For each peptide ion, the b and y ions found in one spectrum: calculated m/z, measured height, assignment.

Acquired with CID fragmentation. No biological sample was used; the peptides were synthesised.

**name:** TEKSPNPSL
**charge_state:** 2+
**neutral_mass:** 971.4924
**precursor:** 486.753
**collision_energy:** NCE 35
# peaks
219.134=3 "y2+"
231.098=39 "b2+"
316.187=55 "y3+"
359.193=5 "b3+"
377.690=12 "b7++"
421.206=100 "b8++"
430.230=7 "y4+"
446.225=7 "b4+"
527.282=7 "y5+"
543.277=2 "b5+"
614.314=10 "y6+"
657.320=62 "b6+"
742.409=88 "y7+"
754.373=2 "b7+"
841.405=4 "b8+"
871.452=2 "y8+"

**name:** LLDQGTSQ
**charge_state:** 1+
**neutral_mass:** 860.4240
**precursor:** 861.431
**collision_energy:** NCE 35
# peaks
335.156=2 "y3+"
342.202=9 "b3+"
392.178=8 "y4+"
470.261=36 "b4+"
520.236=42 "y5+"
527.282=18 "b5+"
628.330=71 "b6+"
635.263=79 "y6+"
715.362=100 "b7+"
748.347=6 "y7+"

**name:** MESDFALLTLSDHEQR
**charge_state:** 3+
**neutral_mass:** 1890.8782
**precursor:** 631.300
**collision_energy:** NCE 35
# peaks
261.090=6 "b2+"
303.178=1 "y2+"
493.239=1 "y8++"
549.781=3 "y9++"
606.323=3 "y10++"
610.218=1 "b5+"
641.841=4 "y11++"
681.255=2 "b6+"
715.375=7 "y12++"
771.338=2 "y6+"
772.889=4 "y13++"
816.405=100 "y14++"
880.926=31 "y15++"
985.470=1 "y8+"

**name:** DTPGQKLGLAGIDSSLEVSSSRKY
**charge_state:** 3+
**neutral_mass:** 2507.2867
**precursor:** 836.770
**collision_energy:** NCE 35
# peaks
553.309=12 "y4+"
621.820=19 "y11++"
640.341=25 "y5+"
727.373=75 "y6+"
740.394=12 "b7+"
799.905=19 "y15++"
826.442=31 "y7+"
856.447=12 "y16++"
884.957=94 "y17++"
941.499=100 "y18++"
955.484=50 "y8+"
1005.547=62 "y19++"
1068.568=19 "y9+"
1069.576=19 "y20++"
1098.087=25 "y21++"
1100.066=25 "b22++"
1146.613=56 "y22++"
1155.600=12 "y10+"
1242.632=12 "y11+"
1266.669=6 "b13+"
1357.659=12 "y12+"

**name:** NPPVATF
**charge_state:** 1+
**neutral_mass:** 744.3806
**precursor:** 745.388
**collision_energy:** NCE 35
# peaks
212.103=1 "b2+"
267.134=1 "y2+"
309.156=6 "b3+"
338.171=3 "y3+"
408.224=37 "b4+"
479.261=62 "b5+"
534.292=80 "y5+"
580.309=94 "b6+"
631.345=100 "y6+"